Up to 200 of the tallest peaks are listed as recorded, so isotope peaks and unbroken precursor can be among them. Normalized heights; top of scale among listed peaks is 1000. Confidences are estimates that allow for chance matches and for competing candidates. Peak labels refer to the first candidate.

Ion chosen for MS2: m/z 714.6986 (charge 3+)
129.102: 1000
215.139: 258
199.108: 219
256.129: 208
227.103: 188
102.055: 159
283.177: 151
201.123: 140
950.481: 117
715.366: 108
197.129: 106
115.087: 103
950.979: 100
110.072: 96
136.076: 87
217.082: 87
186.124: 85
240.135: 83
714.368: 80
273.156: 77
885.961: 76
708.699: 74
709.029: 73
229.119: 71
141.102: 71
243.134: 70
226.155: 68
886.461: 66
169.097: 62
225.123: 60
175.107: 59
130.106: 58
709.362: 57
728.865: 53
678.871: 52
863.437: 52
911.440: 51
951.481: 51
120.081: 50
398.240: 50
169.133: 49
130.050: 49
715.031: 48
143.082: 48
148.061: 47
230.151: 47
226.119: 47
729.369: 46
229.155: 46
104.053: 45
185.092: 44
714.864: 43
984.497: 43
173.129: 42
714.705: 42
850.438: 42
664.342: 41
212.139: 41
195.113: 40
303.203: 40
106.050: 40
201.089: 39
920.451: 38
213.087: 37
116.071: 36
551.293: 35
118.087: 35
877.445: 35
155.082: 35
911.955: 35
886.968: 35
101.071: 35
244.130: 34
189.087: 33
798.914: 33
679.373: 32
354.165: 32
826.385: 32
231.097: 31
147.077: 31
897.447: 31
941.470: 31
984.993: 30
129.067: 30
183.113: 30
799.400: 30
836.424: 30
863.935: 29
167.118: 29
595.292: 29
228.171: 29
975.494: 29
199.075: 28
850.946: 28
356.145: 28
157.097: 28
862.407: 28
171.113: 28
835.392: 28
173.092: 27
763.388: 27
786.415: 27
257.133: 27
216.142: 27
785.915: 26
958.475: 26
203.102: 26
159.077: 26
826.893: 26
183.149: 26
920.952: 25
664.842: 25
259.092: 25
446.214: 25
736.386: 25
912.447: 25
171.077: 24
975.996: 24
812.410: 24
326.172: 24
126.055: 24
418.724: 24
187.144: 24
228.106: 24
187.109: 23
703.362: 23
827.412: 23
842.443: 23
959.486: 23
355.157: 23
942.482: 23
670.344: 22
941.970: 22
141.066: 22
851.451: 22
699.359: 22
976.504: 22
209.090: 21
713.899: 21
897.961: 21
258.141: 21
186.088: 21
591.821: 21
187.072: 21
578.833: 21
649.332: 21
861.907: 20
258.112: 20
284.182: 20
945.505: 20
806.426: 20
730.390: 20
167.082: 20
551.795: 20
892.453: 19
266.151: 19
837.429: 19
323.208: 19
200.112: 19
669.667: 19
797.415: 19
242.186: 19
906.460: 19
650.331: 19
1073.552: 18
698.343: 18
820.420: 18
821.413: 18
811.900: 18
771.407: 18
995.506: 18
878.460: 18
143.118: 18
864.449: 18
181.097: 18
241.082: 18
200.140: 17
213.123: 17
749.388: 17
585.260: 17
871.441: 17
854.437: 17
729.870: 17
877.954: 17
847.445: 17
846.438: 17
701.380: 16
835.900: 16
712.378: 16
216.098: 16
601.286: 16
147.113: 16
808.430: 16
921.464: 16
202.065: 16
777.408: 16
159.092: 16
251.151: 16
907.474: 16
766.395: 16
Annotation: 118.09 y1 +V | 175.11 y2 +G | 303.20 y3 +K | 578.83 y11++ | 678.87 y13++ +AE | 736.39 y14++ +D | 785.92 y15++ +V | 850.44 y16++ +E | 885.96 y17++ +A | 950.48 y18++ +E | 243.13 b2 +EL | 835.39 b15++ | 920.45 b17++ +AV | 984.50 b18++ +K | 157.10 y2-H2O | 699.36 y8-NH3 | 777.41 y15-NH3++ | 877.45 y17-NH3++ | 941.47 y18-H2O++ | 225.12 b2-H2O | 354.17 b3-H2O | 826.39 b15-H2O++ | 861.91 b16-H2O++ | 862.41 b16-NH3++ | 911.44 b17-H2O++ | 975.49 b18-H2O++ | 102.06 a1 | 215.14 a2 | 708.70 precursor-H2O+++ | 101.07 immonium Q | 216.14 a2 iso1 | 679.37 y13++ iso1 | 709.03 precursor-H2O+++ iso1 | 709.36 precursor-H2O+++ iso2 | 786.42 y15++ iso1 | 826.89 b15-H2O++ iso1 | 835.90 b15++ iso1 | 850.95 y16++ iso1 | 851.45 y16++ iso2 | 877.95 y17-NH3++ iso1 | 878.46 y17-NH3++ iso2 | 886.46 y17++ iso1 | 886.97 y17++ iso2 | 920.95 b17++ iso1 | 941.97 y18-H2O++ iso1 | 950.98 y18++ iso1 | 951.48 y18++ iso2 | 976.00 b18-H2O++ iso1 | 976.50 b18-H2O++ iso2 | 984.99 b18++ iso1
Putative peptide: ELEAEVDAEQRRGADAVKGV, probability 99%
Mods: none
Molecular formula: C88H148N28O34
Calculated monoisotopic mass: 2141.0713 Da
Mass error: +1.3 ppm
Matched intensity: 26%
Backbone bonds with an ion: 11 of 19
Precursor neutral mass: 2141.074 Da
Residues the ladder does not order: E1-L2, A8-E9, Q10-D15, A16-V17

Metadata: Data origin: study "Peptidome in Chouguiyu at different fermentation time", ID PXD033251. Sample organism: Siniperca chuatsi. The study profiles the peptidome of Chouguiyu, a traditional fermented mandarin fish, after 0, 4 and 8 days of fermentation, with three samples per time point. It aims to identify ACE inhibitory peptides, their precursor proteins, and the microbes whose proteases may form them. Conditions of this sample: material: fermented fish (Chouguiyu); treatment: spontaneous fermentation; time: 8 days fermentation; extract: peptide extract (0.01 M HCl, ethanol deproteinised). The analysis was done without digesting the sample with a protease. The peptide ions were fragmented by HCD; the mass spectrometer was Q Exactive HF.